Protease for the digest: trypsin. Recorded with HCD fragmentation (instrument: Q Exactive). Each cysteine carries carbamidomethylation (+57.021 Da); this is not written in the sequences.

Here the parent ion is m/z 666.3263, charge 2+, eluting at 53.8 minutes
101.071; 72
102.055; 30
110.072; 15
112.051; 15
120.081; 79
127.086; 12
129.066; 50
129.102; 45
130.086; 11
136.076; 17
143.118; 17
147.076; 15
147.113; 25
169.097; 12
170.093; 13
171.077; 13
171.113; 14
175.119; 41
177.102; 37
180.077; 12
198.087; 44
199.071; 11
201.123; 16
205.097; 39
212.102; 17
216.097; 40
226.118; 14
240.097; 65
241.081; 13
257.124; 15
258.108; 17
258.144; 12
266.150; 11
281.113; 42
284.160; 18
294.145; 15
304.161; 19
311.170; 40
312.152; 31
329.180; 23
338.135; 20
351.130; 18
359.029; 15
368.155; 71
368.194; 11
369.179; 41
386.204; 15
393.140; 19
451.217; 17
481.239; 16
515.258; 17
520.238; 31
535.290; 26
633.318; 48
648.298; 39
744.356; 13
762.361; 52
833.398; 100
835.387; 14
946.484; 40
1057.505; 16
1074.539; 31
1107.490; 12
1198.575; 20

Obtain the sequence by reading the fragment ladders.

The uncharged mass of the precursor at m/z 666.3263 (2+) is 1330.638 Da.

Stepping through the y ions from the C-terminus, beginning from water plus a proton (19.018):
y1 175.119: +156.101 = R
y2 304.161: +129.042 = E
y4 520.238: +216.077 = tentatively D + T, or E + S, order unknown
y5 633.318: +113.080 = L/I
y6 762.361: +129.043 = E
y7 833.398: +71.037 = A
y8 946.484: +113.086 = L/I
y9 1074.539: +128.055 = Q
Beyond the last y ion, up to the whole peptide (MH+): 257.11 = tentatively A + W, or E + Q, order unknown

Sequence with mass gaps: {257.11}QLAEL{216.077}ER. L stands for leucine or isoleucine, which have the same mass.

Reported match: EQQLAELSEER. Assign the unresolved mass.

257.11 = EQ (calculated 257.101)
216.077 = SE (calculated 216.075)
Whole peptide: calculated 1330.636 Da, measured 1330.638.

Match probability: 99%
Assigned peaks:
833.398 → y7
101.071 → immonium Q
368.155 → b3-H2O
240.097 → b2-H2O
762.361 → y6
633.318 → y5
175.119 → y1
946.484 → y8
1074.539 → y9
520.238 → y4
102.055 → a1
304.161 → y2
258.108 → b2
1057.505 → y9-NH3
481.239 → b4-H2O
241.081 → b2-NH3
744.356 → y6-H2O